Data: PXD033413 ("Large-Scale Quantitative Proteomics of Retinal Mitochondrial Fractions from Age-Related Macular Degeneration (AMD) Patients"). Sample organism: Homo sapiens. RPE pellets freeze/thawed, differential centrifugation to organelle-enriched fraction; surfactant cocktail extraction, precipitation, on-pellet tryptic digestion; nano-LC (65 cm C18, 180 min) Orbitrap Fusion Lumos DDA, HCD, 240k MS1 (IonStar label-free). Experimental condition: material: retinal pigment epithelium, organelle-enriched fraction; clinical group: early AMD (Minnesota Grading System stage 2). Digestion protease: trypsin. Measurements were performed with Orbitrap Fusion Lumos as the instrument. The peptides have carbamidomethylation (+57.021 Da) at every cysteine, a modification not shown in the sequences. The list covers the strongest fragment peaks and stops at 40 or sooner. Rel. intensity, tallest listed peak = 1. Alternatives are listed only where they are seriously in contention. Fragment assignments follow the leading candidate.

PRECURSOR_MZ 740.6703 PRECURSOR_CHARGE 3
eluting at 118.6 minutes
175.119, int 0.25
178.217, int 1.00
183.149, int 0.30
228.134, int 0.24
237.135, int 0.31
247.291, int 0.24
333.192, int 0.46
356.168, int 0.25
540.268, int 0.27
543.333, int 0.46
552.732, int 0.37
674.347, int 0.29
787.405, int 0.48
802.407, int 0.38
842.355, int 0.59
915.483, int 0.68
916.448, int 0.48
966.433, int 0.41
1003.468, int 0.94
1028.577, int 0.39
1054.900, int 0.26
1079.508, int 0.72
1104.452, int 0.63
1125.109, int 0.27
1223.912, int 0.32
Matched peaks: y2 333.192, b3 356.168, y4 543.333, b9^2 552.732, y6 787.405, b7 842.355, y7 916.448, y8 1003.468, b9 1104.452
Proposed sequence: AFHGWNEFDISEDEPLWK (0.90)
Modified residues: none; Chemical formula: C104H138N24O31; Protein match: Calcium-transporting ATPase type 2C member 1 (ATP2C1, P98194); Location: 56-73; Organism: Homo sapiens; Observed mass: 2218.989 Da; Order not fixed by the main ion series: A1-H3, G4-E7, F8-D9, D13-E14, P15-L16, W17-K18